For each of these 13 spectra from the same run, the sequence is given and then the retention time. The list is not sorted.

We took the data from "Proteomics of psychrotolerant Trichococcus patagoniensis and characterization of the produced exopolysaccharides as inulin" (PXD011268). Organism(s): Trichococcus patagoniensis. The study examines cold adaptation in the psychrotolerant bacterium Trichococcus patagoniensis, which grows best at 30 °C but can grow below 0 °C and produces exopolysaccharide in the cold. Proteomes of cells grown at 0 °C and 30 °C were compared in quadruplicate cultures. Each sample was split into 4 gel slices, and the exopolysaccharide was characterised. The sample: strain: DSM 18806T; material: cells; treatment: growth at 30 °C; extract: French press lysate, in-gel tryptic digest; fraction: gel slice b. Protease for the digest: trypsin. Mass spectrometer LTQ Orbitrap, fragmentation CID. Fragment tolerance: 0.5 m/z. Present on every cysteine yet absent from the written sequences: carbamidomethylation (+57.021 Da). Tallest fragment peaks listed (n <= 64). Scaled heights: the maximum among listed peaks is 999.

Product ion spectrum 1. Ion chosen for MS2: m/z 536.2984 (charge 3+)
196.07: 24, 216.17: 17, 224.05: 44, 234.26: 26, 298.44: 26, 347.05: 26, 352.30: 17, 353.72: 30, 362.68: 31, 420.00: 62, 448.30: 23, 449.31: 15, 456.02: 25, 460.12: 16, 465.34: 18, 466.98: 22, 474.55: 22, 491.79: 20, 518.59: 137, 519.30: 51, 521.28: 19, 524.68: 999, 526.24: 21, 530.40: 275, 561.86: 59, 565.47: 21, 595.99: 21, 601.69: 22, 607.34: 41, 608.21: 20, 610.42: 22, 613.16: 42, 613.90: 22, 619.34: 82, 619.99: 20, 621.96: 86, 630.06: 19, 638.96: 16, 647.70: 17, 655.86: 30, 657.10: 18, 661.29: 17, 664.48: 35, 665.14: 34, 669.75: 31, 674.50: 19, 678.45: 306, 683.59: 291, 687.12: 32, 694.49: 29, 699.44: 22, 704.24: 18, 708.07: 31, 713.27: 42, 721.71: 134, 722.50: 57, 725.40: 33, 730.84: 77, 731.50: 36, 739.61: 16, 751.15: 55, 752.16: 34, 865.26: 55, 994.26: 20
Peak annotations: 347.05: y3; 607.34: y5; 751.15: y7; 865.26: y8; 561.86: y10^2; 619.34: y11^2; 683.59: y12^2; 613.16: b5; 224.05: b2-H2O; 621.96: b11-H2O^2; 678.45: b12-H2O^2; 721.71: b13-H2O^2; 530.40: prec-H2O^3; 608.21: y5 13C; 752.16: y7 13C
Sequences that fit:
1) QIKDKENGSFLLSK (confidence 99%)
Eluted at 21.8 min

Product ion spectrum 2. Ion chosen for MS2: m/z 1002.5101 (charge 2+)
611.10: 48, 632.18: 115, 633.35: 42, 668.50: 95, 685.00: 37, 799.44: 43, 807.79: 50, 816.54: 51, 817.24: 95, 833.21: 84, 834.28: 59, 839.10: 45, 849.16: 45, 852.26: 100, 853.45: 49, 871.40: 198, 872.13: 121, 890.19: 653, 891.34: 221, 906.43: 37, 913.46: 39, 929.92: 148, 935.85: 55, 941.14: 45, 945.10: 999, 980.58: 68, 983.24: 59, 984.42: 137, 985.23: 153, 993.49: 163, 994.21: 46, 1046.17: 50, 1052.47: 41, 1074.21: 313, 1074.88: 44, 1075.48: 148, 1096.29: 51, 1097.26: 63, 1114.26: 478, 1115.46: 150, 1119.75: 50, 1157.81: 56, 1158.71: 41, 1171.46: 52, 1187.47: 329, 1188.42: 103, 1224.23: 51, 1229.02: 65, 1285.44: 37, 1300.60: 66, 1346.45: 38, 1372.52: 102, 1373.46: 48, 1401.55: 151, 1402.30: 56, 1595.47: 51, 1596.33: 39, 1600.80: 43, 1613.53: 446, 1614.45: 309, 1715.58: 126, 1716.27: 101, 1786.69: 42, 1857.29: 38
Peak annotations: 632.18: y6; 833.21: y9; 890.19: y10; 1074.21: y12; 1187.47: y13; 1300.60: y14; 1401.55: y15; 1613.53: y17; 871.40: y18^2; 945.10: y19^2; 817.24: b7; 1114.26: b10; 1171.46: b11; 1285.44: b13; 1372.52: b14; 1715.58: b17; 1786.69: b18; 872.13: y10-H2O; 985.23: y11-H2O; 935.85: y19-H2O^2; 983.24: b9-H2O; 984.42: b9-NH3; 993.49: prec-H2O^2; 633.35: y6 13C; 891.34: y10 13C; 1188.42: y13 13C; 1373.46: b14 13C; 1614.45: y17 13C
Sequences that fit:
1) DFKPDTIIAIGGGSPMDAAK (confidence 99%)
Eluted at 37.9 min

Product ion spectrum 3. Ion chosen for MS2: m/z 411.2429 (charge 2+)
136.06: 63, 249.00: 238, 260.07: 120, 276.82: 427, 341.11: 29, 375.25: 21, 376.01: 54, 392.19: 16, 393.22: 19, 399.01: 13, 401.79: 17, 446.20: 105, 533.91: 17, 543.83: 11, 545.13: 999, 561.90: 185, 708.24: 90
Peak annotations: 260.07: y2; 375.25: y3; 446.20: y4; 545.13: y5; 708.24: y6; 276.82: b2; 376.01: b3; 561.90: b5; 249.00: a2; 136.06: immonium Y
Sequences that fit:
1) LYVADLK (confidence 99%)
Eluted at 24.4 min

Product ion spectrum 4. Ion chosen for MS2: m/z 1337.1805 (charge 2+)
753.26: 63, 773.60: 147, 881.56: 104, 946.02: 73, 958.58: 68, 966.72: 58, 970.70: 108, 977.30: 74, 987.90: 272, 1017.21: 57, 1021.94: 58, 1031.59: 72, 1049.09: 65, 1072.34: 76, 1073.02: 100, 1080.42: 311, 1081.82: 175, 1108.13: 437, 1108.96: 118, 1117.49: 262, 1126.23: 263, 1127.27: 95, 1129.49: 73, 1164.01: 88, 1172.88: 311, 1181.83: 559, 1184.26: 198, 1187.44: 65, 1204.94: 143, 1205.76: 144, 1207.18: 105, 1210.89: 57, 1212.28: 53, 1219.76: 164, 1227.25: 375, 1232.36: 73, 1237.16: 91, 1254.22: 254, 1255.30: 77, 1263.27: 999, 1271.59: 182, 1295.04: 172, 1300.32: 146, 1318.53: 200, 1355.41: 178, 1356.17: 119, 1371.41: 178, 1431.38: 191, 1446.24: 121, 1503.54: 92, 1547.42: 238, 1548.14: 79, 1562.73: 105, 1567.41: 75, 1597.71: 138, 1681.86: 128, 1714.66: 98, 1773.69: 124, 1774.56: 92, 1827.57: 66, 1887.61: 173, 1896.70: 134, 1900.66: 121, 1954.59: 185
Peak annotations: 1126.23: y9; 1227.25: y10; 1355.41: y11; 1567.41: y13; 1681.86: y15; 1896.70: y17; 1049.09: b11; 1318.53: b14; 1547.42: b16; 1773.69: b18; 1081.82: b21^2; 1117.49: b22^2; 1181.83: b23^2; 1263.27: b24^2; 753.26: y6-H2O; 1210.89: y23-H2O^2; 1187.44: b13-H2O; 1172.88: b23-H2O^2; 1127.27: y9 13C; 1774.56: b18 13C
Sequences that fit:
1) YAALVTSANTGGVLKTPEEIFAEYE (confidence 99%)
Eluted at 51.3 min

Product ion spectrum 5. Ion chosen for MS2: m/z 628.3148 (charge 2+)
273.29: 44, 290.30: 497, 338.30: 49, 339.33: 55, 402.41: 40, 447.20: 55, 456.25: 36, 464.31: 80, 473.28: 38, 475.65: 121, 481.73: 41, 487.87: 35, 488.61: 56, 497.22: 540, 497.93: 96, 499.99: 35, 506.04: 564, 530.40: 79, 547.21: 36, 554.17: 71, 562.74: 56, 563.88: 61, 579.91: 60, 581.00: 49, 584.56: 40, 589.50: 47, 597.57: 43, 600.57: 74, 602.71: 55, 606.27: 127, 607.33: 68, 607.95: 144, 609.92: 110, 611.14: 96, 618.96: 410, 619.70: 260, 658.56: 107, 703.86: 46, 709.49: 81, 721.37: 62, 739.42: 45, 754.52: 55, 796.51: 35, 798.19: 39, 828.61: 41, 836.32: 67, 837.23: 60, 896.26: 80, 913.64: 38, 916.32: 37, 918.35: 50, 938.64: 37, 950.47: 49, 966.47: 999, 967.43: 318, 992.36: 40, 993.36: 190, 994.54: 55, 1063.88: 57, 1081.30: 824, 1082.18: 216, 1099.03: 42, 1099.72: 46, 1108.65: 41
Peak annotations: 290.30: y2; 547.21: y5; 913.64: y8; 506.04: y9^2; 709.49: b6; 966.47: b9; 1081.30: b10; 473.28: y4-NH3; 618.96: prec-H2O^2; 967.43: b9 13C; 1082.18: b10 13C
Sequences that fit:
1) MNPPLRGAEDR (confidence 99%)
Eluted at 14.8 min

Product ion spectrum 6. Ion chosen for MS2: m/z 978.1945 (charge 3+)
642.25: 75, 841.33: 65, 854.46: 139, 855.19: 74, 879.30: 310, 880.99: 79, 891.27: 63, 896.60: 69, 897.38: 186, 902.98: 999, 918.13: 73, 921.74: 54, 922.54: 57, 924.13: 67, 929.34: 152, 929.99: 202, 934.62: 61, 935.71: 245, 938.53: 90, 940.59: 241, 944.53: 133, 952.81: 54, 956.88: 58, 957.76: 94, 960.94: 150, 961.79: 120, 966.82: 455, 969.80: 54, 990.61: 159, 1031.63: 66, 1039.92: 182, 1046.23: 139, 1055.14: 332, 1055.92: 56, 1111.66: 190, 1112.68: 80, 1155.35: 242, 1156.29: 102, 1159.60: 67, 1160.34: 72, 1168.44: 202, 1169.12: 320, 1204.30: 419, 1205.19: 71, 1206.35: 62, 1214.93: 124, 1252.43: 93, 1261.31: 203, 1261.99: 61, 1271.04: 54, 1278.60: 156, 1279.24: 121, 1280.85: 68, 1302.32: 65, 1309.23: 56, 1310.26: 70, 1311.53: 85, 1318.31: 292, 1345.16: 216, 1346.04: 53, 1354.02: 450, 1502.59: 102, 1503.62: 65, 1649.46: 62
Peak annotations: 854.46: y7; 990.61: y17^2; 1055.14: y18^2; 1111.66: y19^2; 1168.44: y20^2; 1204.30: y21^2; 1261.31: y22^2; 841.33: y22^3; 1318.31: y23^2; 879.30: y23^3; 1354.02: y24^2; 902.98: y24^3; 940.59: y25^3; 1502.59: b14; 918.13: b17^2; 1039.92: b19^2; 1214.93: b22^2; 1278.60: b23^2; 1046.23: y18-H2O^2; 1159.60: y20-H2O^2; 1309.23: y23-H2O^2; 1503.62: b14 13C
Sequences that fit:
1) LLANNANIEHGEILFKGEDLVHKTEK (confidence 99%)
Eluted at 31.6 min

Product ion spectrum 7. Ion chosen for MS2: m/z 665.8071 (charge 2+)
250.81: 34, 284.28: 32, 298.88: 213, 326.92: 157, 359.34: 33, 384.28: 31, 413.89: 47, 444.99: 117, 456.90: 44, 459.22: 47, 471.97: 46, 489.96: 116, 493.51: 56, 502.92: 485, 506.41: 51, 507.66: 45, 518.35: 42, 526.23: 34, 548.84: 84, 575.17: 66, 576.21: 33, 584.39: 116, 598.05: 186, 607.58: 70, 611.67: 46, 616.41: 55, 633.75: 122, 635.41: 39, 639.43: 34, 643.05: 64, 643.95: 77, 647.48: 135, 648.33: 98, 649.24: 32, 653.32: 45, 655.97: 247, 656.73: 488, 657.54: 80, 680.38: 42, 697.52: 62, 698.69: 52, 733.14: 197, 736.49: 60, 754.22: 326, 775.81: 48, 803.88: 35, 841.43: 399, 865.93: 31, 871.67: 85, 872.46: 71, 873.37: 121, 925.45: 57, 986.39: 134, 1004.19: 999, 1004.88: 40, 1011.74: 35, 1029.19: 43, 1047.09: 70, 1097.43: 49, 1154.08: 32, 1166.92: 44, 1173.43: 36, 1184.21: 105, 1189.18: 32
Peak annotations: 598.05: y5; 754.22: y7; 841.43: y8; 1004.19: y9; 502.92: y9^2; 584.39: y10^2; 326.92: b2; 489.96: b3; 733.14: b6; 1047.09: b9; 1184.21: b10; 471.97: b3-H2O; 1029.19: b9-H2O; 298.88: a2; 656.73: prec-H2O^2
Sequences that fit:
1) YYYSGVAQDHK (confidence 99%)
Eluted at 16.2 min

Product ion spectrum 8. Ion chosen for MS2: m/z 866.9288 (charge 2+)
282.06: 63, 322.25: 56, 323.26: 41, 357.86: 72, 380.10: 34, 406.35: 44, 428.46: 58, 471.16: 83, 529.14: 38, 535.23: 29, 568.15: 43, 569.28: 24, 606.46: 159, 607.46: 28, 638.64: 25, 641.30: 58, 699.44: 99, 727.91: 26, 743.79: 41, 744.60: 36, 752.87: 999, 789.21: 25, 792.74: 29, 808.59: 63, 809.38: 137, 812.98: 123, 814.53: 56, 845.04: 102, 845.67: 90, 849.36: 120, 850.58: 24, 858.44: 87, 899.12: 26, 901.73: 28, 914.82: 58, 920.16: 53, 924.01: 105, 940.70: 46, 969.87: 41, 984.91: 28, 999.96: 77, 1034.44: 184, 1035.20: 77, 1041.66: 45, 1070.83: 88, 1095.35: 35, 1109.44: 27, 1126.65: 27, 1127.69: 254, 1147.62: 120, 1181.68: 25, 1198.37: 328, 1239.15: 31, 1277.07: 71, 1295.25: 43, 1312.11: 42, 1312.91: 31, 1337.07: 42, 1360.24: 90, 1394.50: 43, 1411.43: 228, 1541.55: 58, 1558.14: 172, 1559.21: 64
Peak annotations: 322.25: y2; 535.23: y4; 606.46: y5; 1034.44: y8; 1147.62: y9; 752.87: y12^2; 809.38: y13^2; 699.44: b6; 1127.69: b9; 1198.37: b10; 1411.43: b12; 1109.44: b9-H2O; 1181.68: b10-NH3; 607.46: y5 13C
Sequences that fit:
1) DLPMEINQWANVFR (confidence 99%)
Eluted at 55.0 min

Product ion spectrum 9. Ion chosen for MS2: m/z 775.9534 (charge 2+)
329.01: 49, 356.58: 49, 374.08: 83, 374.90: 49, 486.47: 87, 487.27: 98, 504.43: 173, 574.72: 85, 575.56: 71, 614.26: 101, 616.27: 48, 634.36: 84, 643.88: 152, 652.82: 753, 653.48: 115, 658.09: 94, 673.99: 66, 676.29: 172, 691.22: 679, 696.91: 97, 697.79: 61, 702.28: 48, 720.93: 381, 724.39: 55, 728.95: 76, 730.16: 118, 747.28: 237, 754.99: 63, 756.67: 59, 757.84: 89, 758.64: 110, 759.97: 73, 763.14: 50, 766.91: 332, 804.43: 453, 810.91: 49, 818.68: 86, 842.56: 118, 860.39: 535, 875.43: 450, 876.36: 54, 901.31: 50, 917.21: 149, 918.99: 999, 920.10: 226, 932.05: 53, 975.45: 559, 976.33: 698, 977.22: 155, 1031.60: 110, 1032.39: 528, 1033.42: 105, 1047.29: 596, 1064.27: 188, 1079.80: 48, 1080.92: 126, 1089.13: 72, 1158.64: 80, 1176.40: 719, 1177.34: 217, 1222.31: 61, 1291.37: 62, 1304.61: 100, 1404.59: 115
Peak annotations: 374.08: y3; 487.27: y4; 634.36: y5; 691.22: y6; 804.43: y7; 875.43: y8; 976.33: y9; 1047.29: y10; 1176.40: y11; 1304.61: y12; 652.82: y12^2; 702.28: y13^2; 676.29: b6; 747.28: b7; 860.39: b8; 917.21: b9; 1064.27: b10; 1291.37: b12; 1404.59: b13; 616.27: y5-H2O; 1158.64: y11-H2O; 643.88: y12-H2O^2; 658.09: b6-H2O; 730.16: b7-NH3; 766.91: prec-H2O^2; 876.36: y8 13C; 977.22: y9 13C
Sequences that fit:
1) FVKEATALGFLNLK (confidence 99%)
Eluted at 41.5 min

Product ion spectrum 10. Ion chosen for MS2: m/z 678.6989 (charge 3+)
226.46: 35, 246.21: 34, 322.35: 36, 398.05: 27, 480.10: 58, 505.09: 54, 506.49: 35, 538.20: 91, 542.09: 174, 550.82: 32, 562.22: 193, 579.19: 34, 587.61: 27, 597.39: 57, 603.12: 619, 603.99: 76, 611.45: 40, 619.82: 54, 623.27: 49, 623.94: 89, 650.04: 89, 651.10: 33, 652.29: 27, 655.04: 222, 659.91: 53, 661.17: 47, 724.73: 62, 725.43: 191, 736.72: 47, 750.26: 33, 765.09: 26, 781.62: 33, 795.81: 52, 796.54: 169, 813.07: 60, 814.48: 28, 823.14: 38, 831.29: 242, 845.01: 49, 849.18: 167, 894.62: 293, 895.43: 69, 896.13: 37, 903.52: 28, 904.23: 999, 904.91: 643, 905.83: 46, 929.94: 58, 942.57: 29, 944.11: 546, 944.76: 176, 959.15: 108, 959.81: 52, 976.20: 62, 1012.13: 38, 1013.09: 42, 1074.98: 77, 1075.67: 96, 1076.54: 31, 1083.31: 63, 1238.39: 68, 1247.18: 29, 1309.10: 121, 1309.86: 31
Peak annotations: 246.21: y2; 505.09: y4; 562.22: y5; 725.43: y6; 959.15: y8; 904.23: y15^2; 650.04: b6; 1075.67: b9; 538.20: b9^2; 1238.39: b10; 619.82: b10^2; 655.04: b11^2; 736.72: b12^2; 894.62: b15^2; 944.11: b16^2; 651.10: b6 13C; 1076.54: b9 13C
Sequences that fit:
1) LIPQVVYYVYAYGQMVK (confidence 99%)
Eluted at 56.9 min

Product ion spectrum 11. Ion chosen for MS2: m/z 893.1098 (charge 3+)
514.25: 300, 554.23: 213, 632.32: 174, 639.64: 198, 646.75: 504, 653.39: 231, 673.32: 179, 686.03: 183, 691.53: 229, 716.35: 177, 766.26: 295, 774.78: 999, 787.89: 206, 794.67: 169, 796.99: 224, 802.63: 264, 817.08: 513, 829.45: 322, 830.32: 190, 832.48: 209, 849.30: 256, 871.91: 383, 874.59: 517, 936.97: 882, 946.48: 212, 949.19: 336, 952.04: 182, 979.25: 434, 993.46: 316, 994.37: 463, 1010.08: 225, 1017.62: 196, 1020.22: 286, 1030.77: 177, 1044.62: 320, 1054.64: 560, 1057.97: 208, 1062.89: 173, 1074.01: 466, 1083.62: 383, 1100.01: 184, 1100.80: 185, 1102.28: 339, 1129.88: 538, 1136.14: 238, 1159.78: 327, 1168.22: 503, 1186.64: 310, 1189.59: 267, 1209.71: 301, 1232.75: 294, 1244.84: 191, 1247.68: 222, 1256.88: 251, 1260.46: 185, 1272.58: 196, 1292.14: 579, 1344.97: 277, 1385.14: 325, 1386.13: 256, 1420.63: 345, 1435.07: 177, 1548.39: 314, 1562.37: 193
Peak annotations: 691.53: y6; 1129.88: y10; 1420.63: y12; 874.59: y16^2; 1168.22: y21^2; 1232.75: y22^2; 716.35: b6; 829.45: b7; 1186.64: b11; 774.78: b14^2; 994.37: b18^2; 673.32: y6-H2O; 871.91: b16-H2O^2; 1044.62: b9 or b19^2; 830.32: b7 13C
Sequences that fit:
1) VNEPEFLTNAAAQYPDILTEASQR (confidence 99%)
Eluted at 45.6 min

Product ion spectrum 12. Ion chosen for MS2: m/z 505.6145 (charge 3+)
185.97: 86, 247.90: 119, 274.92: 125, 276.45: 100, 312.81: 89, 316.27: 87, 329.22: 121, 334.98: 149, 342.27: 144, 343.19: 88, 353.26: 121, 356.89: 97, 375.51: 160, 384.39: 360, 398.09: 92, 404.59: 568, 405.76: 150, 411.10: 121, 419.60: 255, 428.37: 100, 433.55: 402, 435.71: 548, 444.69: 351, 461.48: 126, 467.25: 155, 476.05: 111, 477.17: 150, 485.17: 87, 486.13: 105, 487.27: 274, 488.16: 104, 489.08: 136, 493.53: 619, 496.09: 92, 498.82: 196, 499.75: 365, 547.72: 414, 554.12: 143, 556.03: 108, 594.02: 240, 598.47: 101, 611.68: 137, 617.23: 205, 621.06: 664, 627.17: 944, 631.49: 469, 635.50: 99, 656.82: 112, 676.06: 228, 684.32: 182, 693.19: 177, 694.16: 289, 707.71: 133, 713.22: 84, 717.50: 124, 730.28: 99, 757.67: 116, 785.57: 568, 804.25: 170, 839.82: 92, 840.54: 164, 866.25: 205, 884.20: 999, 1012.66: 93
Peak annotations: 631.49: y6; 316.27: y6^2; 444.69: y9^2; 627.17: b6; 684.32: b7; 785.57: b8; 1012.66: b10; 621.06: b12^2; 433.55: b13^3; 384.39: b8-H2O^2; 676.06: b14-H2O^2; 499.75: prec-H2O^3
Sequences that fit:
1) GGNRLEGTVKVEGAK (confidence 98%)
Eluted at 14.2 min

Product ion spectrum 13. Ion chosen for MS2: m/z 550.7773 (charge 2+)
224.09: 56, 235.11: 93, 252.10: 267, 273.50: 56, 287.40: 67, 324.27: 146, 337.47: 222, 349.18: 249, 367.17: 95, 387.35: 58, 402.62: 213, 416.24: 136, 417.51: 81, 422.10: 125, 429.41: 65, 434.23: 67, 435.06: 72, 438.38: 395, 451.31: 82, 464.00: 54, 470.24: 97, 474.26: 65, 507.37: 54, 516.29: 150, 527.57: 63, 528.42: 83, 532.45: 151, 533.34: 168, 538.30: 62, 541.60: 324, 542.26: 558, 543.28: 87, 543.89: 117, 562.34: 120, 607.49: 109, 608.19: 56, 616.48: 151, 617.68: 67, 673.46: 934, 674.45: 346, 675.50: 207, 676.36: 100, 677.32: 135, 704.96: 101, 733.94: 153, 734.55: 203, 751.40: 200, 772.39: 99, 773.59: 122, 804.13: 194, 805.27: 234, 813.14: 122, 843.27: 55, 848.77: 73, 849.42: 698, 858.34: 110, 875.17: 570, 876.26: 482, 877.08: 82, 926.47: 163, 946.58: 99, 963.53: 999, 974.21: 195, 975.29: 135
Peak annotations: 677.32: y5; 734.55: y6; 849.42: y7; 963.53: y8; 252.10: b2; 367.17: b3; 926.47: b8; 235.11: b2-NH3; 349.18: b3-H2O; 224.09: a2; 542.26: prec-H2O^2
Sequences that fit:
1) HNDGEFIIR (confidence 99%)
Eluted at 23.6 min